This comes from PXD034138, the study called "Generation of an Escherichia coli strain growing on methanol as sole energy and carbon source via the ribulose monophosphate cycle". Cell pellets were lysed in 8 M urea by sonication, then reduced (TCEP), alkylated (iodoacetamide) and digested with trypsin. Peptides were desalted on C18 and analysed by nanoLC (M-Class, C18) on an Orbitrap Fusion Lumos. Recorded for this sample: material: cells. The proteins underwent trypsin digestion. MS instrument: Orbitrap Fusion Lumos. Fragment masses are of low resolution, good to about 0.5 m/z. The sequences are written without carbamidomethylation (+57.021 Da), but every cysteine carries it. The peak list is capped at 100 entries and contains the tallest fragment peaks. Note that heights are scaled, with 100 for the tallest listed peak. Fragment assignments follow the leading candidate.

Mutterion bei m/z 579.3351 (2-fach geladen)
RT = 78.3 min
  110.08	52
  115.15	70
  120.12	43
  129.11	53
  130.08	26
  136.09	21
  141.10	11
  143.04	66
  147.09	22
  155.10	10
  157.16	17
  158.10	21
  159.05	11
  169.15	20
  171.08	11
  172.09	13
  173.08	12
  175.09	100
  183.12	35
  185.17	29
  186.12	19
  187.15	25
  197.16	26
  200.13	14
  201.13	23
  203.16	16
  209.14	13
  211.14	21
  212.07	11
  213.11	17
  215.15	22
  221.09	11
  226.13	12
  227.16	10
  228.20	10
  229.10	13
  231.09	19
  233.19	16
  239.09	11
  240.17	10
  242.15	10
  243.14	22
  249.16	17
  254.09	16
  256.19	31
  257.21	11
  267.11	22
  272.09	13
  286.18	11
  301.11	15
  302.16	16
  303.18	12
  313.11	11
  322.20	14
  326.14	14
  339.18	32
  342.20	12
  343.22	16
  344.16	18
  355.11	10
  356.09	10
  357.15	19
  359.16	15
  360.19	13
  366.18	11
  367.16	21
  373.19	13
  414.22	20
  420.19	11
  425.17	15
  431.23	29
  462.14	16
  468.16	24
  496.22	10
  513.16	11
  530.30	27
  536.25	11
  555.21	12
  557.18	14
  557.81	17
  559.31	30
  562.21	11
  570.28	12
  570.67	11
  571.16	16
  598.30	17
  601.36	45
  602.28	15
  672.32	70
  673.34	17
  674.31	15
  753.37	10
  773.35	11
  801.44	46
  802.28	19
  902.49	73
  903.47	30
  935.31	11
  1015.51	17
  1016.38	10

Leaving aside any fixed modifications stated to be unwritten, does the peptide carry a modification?
Yes, it carries carbamylation on the N-terminus.

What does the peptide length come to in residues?
Its length is 11 residues.

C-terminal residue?
Arginine (R).

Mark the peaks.
175.09 [y1 +R], 303.18 [y2 +K], 360.19 [y3 +G], 431.23 [y4 +A], 530.30 [y5 +V], 601.36 [y6 +A], 672.32 [y7 +A], 801.44 [y8 +E], 902.49 [y9 +T], 1015.51 [y10 +L], 143.04 [b1 +[+43.0058]-V], 256.19 [b2 +L], 357.15 [b3 +T], 557.18 [b5 +EA], 158.10 [y1-NH3], 286.18 [y2-NH3], 342.20 [y3-H2O], 343.22 [y3-NH3], 414.22 [y4-NH3], 339.18 [b3-H2O], 468.16 [b4-H2O], 115.15 [a1], 228.20 [a2], 570.28 [prec-H2O^2+], 602.28 [y6 M+1], 673.34 [y7 M+1], 802.28 [y8 M+1], 903.47 [y9 M+1], 1016.38 [y10 M+1]

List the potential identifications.
[+43.0058]-VLTEAAVAGKR (90%)

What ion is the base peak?
You are looking at y1 at m/z 175.09, which corresponds to the last residue (R), charge 1+.

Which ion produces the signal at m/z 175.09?
m/z 175.09, ion y1, the last residue (R), charge 1+.

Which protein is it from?
DNA-directed RNA polymerase subunit beta' (rpoC, P0A8T8), residues 1331 to 1341.